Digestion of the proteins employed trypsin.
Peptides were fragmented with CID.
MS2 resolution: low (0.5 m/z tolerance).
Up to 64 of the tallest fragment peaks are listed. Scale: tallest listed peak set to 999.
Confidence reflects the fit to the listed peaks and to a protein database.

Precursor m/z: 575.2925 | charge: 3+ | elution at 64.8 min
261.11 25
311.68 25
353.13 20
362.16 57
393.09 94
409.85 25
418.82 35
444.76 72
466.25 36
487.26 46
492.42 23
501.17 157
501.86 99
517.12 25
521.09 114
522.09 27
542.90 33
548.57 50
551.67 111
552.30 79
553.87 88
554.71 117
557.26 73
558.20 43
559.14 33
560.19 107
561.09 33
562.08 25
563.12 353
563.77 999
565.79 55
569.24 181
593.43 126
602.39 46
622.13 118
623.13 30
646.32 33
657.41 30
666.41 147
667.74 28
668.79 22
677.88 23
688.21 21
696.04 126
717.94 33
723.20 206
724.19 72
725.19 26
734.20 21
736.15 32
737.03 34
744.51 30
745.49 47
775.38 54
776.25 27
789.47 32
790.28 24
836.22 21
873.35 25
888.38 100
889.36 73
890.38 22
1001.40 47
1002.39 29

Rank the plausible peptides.
KQFLEELLTTQCDR
How sure: 99%
Next best: none

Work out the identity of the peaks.
393.09 -> y3 | 444.76 -> b7++ | 501.17 -> b8++ | 521.09 -> y4 | 522.09 -> y4 isotope | 551.67 -> b9++ | 569.24 -> precursor-H2O+++ | 593.43 -> b10-H2O++ | 602.39 -> b10++ | 622.13 -> y5 | 623.13 -> y5 isotope | 646.32 -> b5 | 666.41 -> b11++ | 717.94 -> b12++ | 723.20 -> y6 | 724.19 -> y6 isotope | 836.22 -> y7 | 888.38 -> b7 | 889.36 -> b7 isotope | 1001.40 -> b8 | 1002.39 -> b8 isotope

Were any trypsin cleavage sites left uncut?
1, on the C-terminal side of K1.

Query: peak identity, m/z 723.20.
The annotation at m/z 723.20 is y6, which stands for the last 6 residues (TTQCDR), charge 1+.

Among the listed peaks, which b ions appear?
b5, b7, b8, b9, b10, b11 and b12.